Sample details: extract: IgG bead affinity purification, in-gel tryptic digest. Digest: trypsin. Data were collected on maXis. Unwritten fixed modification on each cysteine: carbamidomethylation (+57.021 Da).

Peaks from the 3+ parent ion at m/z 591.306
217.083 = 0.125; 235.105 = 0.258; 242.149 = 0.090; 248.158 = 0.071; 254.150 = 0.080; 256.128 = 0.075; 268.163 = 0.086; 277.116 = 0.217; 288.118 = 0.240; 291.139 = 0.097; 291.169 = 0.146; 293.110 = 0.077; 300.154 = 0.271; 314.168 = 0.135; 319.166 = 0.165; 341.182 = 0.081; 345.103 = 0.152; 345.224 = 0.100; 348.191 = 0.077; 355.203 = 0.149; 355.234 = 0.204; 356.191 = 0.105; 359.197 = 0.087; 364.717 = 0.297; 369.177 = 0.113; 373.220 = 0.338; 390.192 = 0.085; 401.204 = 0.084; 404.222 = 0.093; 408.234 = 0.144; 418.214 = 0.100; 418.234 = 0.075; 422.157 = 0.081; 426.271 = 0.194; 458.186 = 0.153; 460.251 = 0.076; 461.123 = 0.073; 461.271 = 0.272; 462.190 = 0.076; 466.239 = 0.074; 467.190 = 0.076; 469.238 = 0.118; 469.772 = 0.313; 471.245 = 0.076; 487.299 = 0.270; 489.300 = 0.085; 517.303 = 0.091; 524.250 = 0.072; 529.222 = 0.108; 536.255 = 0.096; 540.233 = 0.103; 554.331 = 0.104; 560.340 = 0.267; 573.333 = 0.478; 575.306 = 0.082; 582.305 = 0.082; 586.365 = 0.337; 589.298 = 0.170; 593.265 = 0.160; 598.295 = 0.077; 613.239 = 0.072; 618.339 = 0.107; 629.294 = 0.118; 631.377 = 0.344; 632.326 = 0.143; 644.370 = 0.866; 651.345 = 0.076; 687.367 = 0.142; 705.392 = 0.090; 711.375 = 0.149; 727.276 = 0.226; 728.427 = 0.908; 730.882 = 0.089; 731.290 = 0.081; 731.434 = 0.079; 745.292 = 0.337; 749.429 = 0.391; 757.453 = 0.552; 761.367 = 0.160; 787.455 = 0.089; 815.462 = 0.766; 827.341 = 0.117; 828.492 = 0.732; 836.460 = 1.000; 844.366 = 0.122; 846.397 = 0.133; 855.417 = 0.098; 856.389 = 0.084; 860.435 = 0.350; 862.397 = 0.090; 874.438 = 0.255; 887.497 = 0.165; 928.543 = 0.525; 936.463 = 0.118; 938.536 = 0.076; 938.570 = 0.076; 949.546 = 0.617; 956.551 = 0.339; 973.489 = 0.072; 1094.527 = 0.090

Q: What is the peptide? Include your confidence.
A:
1. SEAIDNDVISPAVGSGIK	99%

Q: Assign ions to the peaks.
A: y8 (728.427) | y9 (815.462) | y10 (928.543) | y7 (631.377) | b7 (745.292) | y8^2 (364.717) | y5 (461.271) | int AID (300.154) | y6 (560.340) | b3 (288.118) | int IDND (458.186) | int DND (345.103) | y9^2 (408.234) | int EAI (314.168) | b2 (217.083) | b8 (844.366) | int PAVGSG (469.238) | b8-NH3 (827.341) | int PAV (268.163) | b4 (401.204) | int SPA (256.128) | b6-NH3 (613.239)

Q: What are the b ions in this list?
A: b2, b3, b4, b7 and b8.

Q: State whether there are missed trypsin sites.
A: It has none.

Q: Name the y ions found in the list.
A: y5, y6, y7, y8, y9 and y10.

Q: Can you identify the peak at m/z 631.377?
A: m/z 631.377 represents y7, namely the last 7 residues (AVGSGIK), charge 1+.